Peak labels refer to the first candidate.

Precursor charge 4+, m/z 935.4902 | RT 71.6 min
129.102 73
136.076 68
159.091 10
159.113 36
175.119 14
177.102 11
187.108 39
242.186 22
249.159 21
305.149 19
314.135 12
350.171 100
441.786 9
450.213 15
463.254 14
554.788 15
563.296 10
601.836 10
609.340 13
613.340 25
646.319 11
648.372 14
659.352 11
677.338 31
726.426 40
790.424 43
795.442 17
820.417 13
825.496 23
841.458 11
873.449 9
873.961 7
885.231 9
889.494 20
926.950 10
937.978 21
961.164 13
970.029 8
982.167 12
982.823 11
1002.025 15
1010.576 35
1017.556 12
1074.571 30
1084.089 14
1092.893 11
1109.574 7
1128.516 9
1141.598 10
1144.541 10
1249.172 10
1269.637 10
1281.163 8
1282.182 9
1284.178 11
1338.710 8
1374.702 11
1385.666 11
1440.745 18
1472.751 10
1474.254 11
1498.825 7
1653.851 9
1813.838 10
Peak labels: y1 +R = 175.12 | y3 +QM[Oxidation] = 450.21 | y4 +I = 563.30 | y5 +N = 677.34 | y6 +L = 790.42 | y7 +V = 889.49 | y8 +Q = 1017.56 | y9 +G = 1074.57 | y10 2+ +K = 601.84 | y11 2+ +D = 659.35 | y14 2+ +WLE = 873.45 | y15 2+ +E = 937.98 | y16 2+ +K = 1002.03 | y20 3+ = 820.42 | y25 2+ = 1472.75 | y25 3+ = 982.17 | y28 3+ +KGF = 1092.89 | b2 +SV = 187.11 | b3 +Y = 350.17 | b4 +I = 463.25 | b6 +KG = 648.37 | b7 +F = 795.44 | b10 2+ +PTD = 554.79 | y5-CH4SO = 613.34 | y6-CH4SO = 726.43 | y7-CH4SO = 825.50 | y9-CH4SO = 1010.58 | y14-CH4SO 2+ = 841.46 | y16-CH4SO 2+ = 970.03 | y25-CH4SO 2+ = 1440.75 | a2 = 159.11 | int. IK = 242.19 | int. PTD = 314.14 | Imm-Y = 136.08 | Imm-W = 159.09
Ranked matches:
- SVYIKGFPTDATLDDIKEWLEDKGQVLNIQM[Oxidation]R (0.90)
Mods: oxidation on M31; Backbone bonds with an ion: 20 of 31; Source protein: Lupus La protein (SSB, P05455); Observed mass: 3737.932 Da; Order not shown by the fragments: S1-V2, K5-G6, P8-D10, A11-T12, L13-I16, W19-E21, Q30-M31

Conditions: Material from Homo sapiens was analysed. Experimental condition: clinical group: histologically normal; time: fetal; material: ovary; extract: basic reversed-phase peptide fractionation; method: basic reversed-phase fractionation, LTQ Orbitrap Elite; fraction: 02. The digestion used trypsin. Fragmented by HCD.